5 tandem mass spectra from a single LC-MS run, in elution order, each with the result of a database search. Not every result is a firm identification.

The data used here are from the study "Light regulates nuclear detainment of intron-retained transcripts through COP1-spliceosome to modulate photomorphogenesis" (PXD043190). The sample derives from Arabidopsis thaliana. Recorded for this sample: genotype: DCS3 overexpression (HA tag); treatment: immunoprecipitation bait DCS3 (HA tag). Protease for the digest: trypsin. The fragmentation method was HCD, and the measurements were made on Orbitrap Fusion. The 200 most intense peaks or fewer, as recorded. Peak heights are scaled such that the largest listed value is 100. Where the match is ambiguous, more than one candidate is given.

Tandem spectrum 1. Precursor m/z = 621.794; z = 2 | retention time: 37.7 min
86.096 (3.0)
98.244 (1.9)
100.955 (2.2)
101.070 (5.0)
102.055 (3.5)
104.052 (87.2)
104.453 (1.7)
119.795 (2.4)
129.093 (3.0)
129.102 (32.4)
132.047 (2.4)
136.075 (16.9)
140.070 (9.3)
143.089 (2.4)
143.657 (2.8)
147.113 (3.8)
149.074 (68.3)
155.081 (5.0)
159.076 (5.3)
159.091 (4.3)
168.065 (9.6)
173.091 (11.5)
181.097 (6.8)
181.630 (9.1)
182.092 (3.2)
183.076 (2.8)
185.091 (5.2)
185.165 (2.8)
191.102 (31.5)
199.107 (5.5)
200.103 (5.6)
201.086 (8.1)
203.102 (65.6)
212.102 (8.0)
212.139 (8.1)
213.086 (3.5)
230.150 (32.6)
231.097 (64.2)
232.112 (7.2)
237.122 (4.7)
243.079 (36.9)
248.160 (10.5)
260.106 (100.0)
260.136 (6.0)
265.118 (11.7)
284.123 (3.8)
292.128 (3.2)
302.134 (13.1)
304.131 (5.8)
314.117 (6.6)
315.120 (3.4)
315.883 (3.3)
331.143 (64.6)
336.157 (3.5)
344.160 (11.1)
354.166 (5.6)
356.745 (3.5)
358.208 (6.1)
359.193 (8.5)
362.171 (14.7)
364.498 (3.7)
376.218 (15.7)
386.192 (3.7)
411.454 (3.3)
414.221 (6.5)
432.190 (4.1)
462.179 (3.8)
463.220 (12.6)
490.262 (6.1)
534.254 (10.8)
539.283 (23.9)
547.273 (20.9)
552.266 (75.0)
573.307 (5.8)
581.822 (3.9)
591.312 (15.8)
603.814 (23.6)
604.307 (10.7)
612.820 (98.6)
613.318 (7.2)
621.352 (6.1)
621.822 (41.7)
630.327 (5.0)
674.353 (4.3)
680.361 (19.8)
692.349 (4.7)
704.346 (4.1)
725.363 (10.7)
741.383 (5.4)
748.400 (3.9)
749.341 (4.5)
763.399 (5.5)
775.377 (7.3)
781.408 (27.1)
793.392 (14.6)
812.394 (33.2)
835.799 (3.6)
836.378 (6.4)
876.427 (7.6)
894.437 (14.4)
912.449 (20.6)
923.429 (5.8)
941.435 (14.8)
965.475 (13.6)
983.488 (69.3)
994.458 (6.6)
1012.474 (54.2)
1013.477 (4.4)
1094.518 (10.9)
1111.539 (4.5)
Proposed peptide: MQAMTKPTYTA 99%
Formula: C53H87N13O17S2
Calculated mass: 1241.5784 Da
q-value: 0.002
Precursor neutral mass: 1241.573 Da
Peptide ends: one end was not made by the enzyme
Interpreted peaks: 101.070 imm Q, 104.052 imm M, 136.075 imm Y, 173.091 y2-H2O, 181.097 internal PT-H2O, 191.102 y2, 199.107 internal PT, 200.103 internal QA, 212.139 internal TK-H2O, 230.150 internal TK, 232.112 a2, 237.122 internal TY-CO, 243.079 b2-NH3, 260.106 b2, 265.118 internal TY, 304.131 internal AMT, 314.117 b3-NH3, 331.143 b3, 336.157 y3-H2O, 344.160 internal PTY-H2O, 354.166 y3, 362.171 internal PTY, 432.190 internal QAMT, 462.179 b4, 463.220 internal PTYT, 490.262 internal KPTY, 534.254 y5-H2O, 547.273 y10-H2O++, 552.266 y5, 680.361 y6, 763.399 y7-H2O, 781.408 y7, 894.437 y8-H2O, 912.449 y8, 965.475 y9-H2O, 983.488 y9, 1094.518 y10-NH3, 1111.539 y10

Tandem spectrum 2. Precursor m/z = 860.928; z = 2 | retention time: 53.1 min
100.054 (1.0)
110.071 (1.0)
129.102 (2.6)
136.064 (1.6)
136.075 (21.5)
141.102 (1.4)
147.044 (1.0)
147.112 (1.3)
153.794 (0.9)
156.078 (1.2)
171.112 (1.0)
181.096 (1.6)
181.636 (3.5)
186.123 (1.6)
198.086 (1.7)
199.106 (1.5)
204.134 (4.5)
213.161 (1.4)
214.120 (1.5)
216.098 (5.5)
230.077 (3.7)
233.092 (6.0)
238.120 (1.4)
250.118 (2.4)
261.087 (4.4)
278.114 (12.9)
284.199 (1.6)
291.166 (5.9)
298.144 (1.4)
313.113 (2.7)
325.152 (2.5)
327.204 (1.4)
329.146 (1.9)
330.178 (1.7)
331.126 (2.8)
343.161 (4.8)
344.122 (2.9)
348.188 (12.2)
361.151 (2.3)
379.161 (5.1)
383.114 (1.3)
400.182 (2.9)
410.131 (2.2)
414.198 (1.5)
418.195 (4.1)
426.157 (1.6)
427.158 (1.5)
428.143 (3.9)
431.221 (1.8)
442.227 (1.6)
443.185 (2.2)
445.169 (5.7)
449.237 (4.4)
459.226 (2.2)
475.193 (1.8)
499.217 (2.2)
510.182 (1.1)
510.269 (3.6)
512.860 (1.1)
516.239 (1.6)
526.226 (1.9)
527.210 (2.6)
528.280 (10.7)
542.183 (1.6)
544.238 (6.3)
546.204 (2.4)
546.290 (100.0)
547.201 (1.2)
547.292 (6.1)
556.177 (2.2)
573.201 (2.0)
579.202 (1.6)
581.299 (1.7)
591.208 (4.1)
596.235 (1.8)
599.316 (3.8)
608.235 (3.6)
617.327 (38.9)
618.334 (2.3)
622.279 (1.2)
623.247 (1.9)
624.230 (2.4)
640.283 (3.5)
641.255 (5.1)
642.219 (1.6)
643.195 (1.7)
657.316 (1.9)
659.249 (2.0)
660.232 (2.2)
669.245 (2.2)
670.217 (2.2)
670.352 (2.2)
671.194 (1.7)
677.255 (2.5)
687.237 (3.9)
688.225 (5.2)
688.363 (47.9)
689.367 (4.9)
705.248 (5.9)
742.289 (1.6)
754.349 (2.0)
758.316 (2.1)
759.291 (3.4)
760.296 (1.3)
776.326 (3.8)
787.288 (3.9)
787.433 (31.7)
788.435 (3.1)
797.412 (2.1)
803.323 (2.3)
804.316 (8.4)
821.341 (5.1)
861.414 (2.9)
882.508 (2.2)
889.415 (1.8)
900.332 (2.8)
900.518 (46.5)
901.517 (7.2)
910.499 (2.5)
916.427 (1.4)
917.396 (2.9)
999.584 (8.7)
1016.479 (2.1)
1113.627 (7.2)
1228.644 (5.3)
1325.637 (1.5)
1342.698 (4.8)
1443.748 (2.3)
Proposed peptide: YNTNDNVLVAAPTGSGK 99%
Formula: C73H117N21O27
Calculated mass: 1719.8428 Da
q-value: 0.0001
Precursor neutral mass: 1719.841 Da
Peptide ends: one end was not made by the enzyme
Interpreted peaks: 129.102 y1-H2O, 136.075 imm Y, 147.112 y1, 171.112 internal VA, 181.096 internal PT-H2O, 186.123 y2-H2O, 198.086 internal NT-H2O, 199.106 internal PT, 204.134 y2, 213.161 internal VL, 214.120 internal NV, 216.098 internal NT, 230.077 internal ND, 250.118 a2, 261.087 b2-NH3, 278.114 b2, 284.199 internal LVA, 291.166 y3, 313.113 internal TND-H2O, 327.204 internal NVL, 329.146 internal DNV, 330.178 y4-H2O, 331.126 internal TND, 343.161 internal PTGS, 344.122 internal NDN, 348.188 y4, 361.151 b3-H2O, 379.161 b3, 400.182 internal PTGSG, 431.221 y5-H2O, 442.227 internal DNVL, 445.169 internal NTND, 449.237 y5, 475.193 b4-H2O, 528.280 y6-H2O, 546.290 y6, 547.292 y6 isotope, 591.208 b5-NH3, 599.316 y7-H2O, 608.235 b5, 617.327 y7, 618.334 y7 isotope, 670.352 y8-H2O, 688.363 y8, 689.367 y8 isotope, 705.248 b6-NH3, 787.433 y9, 788.435 y9 isotope, 804.316 b7-NH3, 821.341 b7, 882.508 y10-H2O, 900.518 y10, 901.517 y10 isotope, 917.396 b8-NH3, 999.584 y11, 1113.627 y12, 1228.644 y13, 1342.698 y14, 1443.748 y15

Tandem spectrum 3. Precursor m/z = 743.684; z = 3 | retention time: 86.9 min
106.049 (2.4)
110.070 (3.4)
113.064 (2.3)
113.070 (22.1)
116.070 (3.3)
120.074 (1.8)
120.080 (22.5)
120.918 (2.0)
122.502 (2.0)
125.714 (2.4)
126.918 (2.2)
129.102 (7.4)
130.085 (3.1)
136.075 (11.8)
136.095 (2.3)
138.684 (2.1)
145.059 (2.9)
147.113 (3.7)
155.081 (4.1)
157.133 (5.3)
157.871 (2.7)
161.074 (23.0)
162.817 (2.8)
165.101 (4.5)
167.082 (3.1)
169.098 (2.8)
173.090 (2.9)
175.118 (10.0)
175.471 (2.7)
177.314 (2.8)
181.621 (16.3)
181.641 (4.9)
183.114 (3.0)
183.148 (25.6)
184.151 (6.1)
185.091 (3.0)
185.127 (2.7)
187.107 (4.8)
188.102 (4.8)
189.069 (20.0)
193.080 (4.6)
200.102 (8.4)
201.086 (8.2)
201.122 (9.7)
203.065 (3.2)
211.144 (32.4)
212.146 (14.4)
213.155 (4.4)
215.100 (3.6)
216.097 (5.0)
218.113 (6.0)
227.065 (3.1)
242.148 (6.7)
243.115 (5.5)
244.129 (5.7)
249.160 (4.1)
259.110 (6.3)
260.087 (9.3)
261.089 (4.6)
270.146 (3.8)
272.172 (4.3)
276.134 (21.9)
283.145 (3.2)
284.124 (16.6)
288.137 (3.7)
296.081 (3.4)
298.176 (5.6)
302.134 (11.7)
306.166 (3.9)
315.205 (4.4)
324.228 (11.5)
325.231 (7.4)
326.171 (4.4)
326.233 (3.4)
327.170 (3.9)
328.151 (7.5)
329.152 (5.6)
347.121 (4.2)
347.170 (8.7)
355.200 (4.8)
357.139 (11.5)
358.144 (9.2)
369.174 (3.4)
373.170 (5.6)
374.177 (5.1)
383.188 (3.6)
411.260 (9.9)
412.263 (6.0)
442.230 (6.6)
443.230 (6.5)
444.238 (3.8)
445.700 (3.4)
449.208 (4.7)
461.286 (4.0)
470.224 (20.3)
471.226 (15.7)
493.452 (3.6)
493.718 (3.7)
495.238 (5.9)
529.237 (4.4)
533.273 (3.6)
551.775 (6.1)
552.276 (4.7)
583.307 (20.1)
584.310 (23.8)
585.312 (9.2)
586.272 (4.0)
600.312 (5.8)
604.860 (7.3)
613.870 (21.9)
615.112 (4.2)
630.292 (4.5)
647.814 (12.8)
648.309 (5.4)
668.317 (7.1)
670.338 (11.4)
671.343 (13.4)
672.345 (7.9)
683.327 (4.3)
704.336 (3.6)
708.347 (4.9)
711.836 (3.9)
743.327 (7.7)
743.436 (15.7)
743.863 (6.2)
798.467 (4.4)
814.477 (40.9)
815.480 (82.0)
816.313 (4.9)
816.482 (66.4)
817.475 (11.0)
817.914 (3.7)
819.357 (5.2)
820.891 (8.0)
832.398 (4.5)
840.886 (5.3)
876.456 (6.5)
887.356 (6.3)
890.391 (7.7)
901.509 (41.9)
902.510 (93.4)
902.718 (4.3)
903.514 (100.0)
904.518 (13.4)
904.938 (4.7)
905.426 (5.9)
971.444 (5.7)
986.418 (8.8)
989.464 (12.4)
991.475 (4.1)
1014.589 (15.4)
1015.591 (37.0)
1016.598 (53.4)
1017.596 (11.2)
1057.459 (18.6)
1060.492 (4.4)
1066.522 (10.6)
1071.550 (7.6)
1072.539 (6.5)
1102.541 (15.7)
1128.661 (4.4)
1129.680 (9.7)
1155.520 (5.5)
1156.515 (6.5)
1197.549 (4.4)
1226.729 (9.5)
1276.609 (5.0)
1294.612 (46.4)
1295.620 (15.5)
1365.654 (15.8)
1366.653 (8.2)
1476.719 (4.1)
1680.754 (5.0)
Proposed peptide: GMVDSVFQAPMGTGTHHAVLSS 85%
Formula: C95H149N27O31S2
Calculated mass: 2228.0354 Da
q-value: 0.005
Precursor neutral mass: 2228.030 Da
Peptide ends: one end was not made by the enzyme
Interpreted peaks: 106.049 y1, 110.070 imm H, 120.080 imm F, 161.074 a2, 189.069 b2, 193.080 y2, 288.137 b3, 306.166 y3, 647.814 y13++, 683.327 y14++, 820.891 y16++, 904.938 y18-H2O++, 905.426 y18-NH3++, 971.444 y19++, 991.475 y10-H2O, 1066.522 y11, 1197.549 y12, 1276.609 y13-H2O, 1294.612 y13, 1295.620 y13 isotope, 1365.654 y14, 1366.653 y14 isotope

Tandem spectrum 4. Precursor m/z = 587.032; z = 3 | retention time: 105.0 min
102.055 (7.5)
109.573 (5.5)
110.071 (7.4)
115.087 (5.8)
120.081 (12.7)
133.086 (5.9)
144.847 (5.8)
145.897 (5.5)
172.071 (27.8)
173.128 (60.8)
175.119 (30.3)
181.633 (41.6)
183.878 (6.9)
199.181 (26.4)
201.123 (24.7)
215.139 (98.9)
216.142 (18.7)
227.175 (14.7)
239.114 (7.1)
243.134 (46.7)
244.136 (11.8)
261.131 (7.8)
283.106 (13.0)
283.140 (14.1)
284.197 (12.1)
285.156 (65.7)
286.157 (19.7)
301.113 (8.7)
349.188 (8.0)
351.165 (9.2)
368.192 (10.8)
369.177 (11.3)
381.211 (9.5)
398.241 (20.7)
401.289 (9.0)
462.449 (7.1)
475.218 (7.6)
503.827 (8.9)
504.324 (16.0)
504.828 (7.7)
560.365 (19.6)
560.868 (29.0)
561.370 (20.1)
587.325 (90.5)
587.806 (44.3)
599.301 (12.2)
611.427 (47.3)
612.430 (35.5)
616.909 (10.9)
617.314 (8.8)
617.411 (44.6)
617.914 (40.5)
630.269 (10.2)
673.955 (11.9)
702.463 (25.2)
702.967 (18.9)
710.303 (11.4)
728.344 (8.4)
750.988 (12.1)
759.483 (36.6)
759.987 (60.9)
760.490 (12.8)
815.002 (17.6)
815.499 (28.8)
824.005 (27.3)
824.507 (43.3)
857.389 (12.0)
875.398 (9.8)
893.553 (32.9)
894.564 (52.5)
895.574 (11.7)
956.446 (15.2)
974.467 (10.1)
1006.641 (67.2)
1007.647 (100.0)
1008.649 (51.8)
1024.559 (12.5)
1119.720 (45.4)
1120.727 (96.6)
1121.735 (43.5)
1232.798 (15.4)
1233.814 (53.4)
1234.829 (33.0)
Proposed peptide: IENGLLLLN(-17.03)GKPLLIR 75%
Precursor neutral mass: 1758.074 Da
Interpreted peaks: 102.055 imm E, 175.119 y1, 215.139 a2, 216.142 a2 isotope, 243.134 b2, 244.136 b2 isotope, 283.106 internal ENG-H2O, 283.140 internal N(-17.03)GK, 284.197 internal GLL, 285.156 internal NGL, 286.157 internal NGL isotope, 301.113 internal ENG, 381.211 internal LLN(-17.03)G, 398.241 internal NGLL, 401.289 y3, 503.827 y9++, 560.365 y10++, 611.427 y5, 612.430 y5 isotope, 616.909 y11++, 815.002 y15-NH3++, 815.499 y15-NH3++ isotope, 893.553 y8, 1006.641 y9, 1119.720 y10, 1232.798 y11

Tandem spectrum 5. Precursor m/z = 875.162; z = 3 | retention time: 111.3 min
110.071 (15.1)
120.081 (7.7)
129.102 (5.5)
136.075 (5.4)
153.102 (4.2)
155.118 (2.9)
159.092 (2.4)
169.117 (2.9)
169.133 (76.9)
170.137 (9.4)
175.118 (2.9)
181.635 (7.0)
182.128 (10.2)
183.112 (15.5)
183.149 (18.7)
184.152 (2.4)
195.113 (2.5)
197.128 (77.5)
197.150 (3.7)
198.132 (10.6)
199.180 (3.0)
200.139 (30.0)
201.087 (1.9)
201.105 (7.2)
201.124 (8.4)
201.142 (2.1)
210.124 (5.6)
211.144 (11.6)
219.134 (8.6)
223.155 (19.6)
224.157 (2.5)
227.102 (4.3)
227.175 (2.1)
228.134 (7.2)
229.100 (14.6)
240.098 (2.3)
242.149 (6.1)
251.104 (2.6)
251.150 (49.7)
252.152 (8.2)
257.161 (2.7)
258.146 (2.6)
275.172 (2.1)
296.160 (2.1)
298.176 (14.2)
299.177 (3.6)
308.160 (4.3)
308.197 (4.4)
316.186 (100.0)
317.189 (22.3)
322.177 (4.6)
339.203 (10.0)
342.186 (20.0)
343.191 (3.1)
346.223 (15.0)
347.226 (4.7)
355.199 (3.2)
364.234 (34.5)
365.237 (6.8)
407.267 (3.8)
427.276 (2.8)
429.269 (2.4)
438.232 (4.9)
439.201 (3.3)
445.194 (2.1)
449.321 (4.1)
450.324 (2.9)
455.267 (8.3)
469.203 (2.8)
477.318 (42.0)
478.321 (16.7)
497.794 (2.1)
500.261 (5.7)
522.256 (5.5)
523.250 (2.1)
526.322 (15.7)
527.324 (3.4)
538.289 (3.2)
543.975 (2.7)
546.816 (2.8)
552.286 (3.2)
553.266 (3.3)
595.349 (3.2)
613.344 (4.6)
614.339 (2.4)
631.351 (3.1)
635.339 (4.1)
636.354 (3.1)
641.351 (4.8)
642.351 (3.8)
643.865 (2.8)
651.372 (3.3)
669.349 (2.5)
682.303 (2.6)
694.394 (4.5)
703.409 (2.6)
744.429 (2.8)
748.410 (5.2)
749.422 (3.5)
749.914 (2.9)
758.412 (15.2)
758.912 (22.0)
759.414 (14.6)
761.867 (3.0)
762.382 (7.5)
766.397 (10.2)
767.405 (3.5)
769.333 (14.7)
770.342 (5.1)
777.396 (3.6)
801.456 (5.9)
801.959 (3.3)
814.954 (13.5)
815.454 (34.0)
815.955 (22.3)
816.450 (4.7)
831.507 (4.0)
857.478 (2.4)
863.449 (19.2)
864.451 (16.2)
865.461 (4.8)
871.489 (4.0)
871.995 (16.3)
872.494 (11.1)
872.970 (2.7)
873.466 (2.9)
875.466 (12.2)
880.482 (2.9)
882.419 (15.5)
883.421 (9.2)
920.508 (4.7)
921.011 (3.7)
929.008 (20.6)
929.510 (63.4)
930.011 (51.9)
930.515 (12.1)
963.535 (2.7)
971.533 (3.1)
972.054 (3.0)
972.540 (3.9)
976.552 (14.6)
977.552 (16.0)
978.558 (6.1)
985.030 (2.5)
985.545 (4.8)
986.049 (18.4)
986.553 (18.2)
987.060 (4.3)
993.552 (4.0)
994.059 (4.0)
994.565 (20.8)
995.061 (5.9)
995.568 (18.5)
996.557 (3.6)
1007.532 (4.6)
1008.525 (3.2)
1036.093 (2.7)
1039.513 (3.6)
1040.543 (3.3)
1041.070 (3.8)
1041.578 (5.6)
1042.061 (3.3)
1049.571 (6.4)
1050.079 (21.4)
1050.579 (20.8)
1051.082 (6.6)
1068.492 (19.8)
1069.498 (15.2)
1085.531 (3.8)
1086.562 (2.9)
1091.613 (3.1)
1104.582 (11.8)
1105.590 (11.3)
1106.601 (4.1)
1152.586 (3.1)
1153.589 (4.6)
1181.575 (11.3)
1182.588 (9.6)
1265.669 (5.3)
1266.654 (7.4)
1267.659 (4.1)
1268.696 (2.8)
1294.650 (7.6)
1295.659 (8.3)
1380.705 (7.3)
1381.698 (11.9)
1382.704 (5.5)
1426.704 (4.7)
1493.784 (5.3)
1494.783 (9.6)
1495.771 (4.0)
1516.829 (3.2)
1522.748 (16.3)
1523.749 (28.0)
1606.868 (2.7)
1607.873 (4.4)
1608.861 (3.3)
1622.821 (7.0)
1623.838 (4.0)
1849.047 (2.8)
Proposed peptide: HLILPEKYPPPTELLDLQPLPVT 99%
Formula: C125H199N27O34
Calculated mass: 2622.4673 Da
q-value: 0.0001
Precursor neutral mass: 2622.464 Da
Peptide ends: one end was not made by the enzyme
Interpreted peaks: 110.071 imm H, 136.075 imm Y, 201.124 y2-H2O, 219.134 y2, 223.155 a2, 224.157 a2 isotope, 251.150 b2, 252.152 b2 isotope, 296.160 internal PPT, 298.176 y3-H2O, 299.177 y3-H2O isotope, 308.197 internal PLP, 316.186 y3, 317.189 y3 isotope, 339.203 internal LQP, 346.223 b3-H2O, 347.226 b3-H2O isotope, 355.199 internal PEK, 364.234 b3, 365.237 b3 isotope, 407.267 internal PLPV, 429.269 y4, 449.321 a4, 477.318 b4, 478.321 b4 isotope, 497.794 b8++, 522.256 internal PPPTE, 526.322 y5, 527.324 y5 isotope, 538.289 internal PPTEL, 635.339 internal PPPTEL, 651.372 internal PPTELL, 703.409 b6, 758.412 b13++, 758.912 b13++ isotope, 759.414 b13++ 2nd isotope, 814.954 b14++, 831.507 b7, 871.489 b15++, 929.008 b16++, 976.552 b8-H2O, 977.552 b8-NH3, 978.558 b8-NH3 isotope, 985.545 b17++, 994.565 b8, 995.568 b8 isotope, 1041.070 b18-NH3++, 1041.578 b18-NH3++ isotope, 1049.571 b18++, 1091.613 b9, 1268.696 b11-NH3